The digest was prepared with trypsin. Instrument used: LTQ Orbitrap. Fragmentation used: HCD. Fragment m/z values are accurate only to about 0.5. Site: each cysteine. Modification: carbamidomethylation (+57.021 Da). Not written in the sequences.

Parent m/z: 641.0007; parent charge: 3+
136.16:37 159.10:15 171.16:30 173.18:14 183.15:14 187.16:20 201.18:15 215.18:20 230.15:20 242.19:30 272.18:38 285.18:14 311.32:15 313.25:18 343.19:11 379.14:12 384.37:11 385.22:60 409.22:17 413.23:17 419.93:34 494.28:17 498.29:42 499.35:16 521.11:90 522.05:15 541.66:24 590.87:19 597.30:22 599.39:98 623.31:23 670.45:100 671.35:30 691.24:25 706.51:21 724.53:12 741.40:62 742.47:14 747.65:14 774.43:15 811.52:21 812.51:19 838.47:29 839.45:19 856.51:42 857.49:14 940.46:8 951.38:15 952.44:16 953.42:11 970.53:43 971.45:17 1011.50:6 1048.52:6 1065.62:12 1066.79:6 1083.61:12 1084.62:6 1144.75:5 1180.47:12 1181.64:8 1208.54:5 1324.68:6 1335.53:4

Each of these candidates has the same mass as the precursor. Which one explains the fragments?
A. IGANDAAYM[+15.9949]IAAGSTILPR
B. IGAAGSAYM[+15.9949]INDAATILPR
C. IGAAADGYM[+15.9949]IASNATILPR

B, that is, IGAAGSAYM[+15.9949]INDAATILPR.

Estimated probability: 0.99
Fragment annotation:
mz,ion
272.18,y2
385.22,y3
498.29,y4
599.39,y5
670.45,y6
741.40,y7
856.51,y8
970.53,y9
1083.61,y10
171.16,b2
242.19,b3
313.25,b4
691.24,b8
419.93,b9^2
951.38,b10
1180.47,b12
590.87,b12^2
1048.52,b11-NH3
285.18,a4
838.47,b9 or y8-H2O
1065.62,b11 or y10-H2O
136.16,Y immonium
499.35,y4+i
671.35,y6+i
742.47,y7+i
857.49,y8+i
971.45,y9+i
1084.62,y10+i
1181.64,b12+i